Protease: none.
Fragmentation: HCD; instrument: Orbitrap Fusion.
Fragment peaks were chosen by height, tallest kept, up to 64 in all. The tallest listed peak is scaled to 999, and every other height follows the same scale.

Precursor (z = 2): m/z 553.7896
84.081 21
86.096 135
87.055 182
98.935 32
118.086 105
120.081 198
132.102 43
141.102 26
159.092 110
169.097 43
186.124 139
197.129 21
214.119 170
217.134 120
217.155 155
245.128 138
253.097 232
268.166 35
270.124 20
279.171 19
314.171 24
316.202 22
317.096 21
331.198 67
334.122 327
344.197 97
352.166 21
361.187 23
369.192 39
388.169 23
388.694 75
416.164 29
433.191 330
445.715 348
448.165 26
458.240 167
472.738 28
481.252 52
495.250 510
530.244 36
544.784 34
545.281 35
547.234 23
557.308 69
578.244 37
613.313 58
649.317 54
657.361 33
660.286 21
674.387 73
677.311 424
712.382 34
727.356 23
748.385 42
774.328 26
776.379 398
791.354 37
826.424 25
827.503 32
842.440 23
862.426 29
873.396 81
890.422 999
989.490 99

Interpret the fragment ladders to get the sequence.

For precursor m/z 553.7896 and charge 2+: neutral mass 1105.565 Da.

y-ion ladder, read starting at the C-terminus, from H2O plus a proton (19.018):
y1 118.086: +99.068 = V
y2 217.155: +99.069 = V
y3 331.198: +114.043 = N
y? 674.387: +343.189 = unidentified residues
Going from the last y ion to the whole peptide (MH+): 432.18 = unidentified residues

b series, reading in from the N-terminus, initial value a proton (1.007):
b2 334.122: +333.115 = a gap (could be M(+15.99) + W, in either order)
b3 433.191: +99.069 = V
b4 530.244: +97.053 = P
b5 677.311: +147.067 = F
b6 776.379: +99.068 = V
b7 890.422: +114.043 = N
b8 989.490: +99.068 = V
From the last b ion to the whole peptide (MH+ - H2O): 99.07 = V

Combined: [333.115 Da]VPFVNVV. These steps give only the mass of each gap.

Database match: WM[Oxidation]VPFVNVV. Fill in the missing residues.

WM[Oxidation] weighs 333.115, for the gap of 333.115.
Whole peptide: calculated 1105.563 Da, measured 1105.565.

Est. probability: 0.99
Peak annotations:
ion	m/z
y1	118.086
y2	217.155
y3	331.198
y6	674.387
b2	334.122
b3	433.191
b4	530.244
b5	677.311
b6	776.379
b7	890.422
b8	989.490
y3-17	314.171
y6-17	657.361
b2-64	270.124
b3-64	369.192
b5-64	613.313
b6-64	712.382
b7-64	826.424
b7-17	873.396
a5	649.317
a6	748.385
a7	862.426
p-18^2	544.784
int VN-28	186.124
int VP	197.129
int VN	214.119
int PF-28	217.134
int PF	245.128
int VPF	344.197
int FVN	361.187
int PFVN	458.240
int PFVNV	557.308
imm N	87.055
imm F	120.081
imm W	159.092
p-18^2 M+1	545.281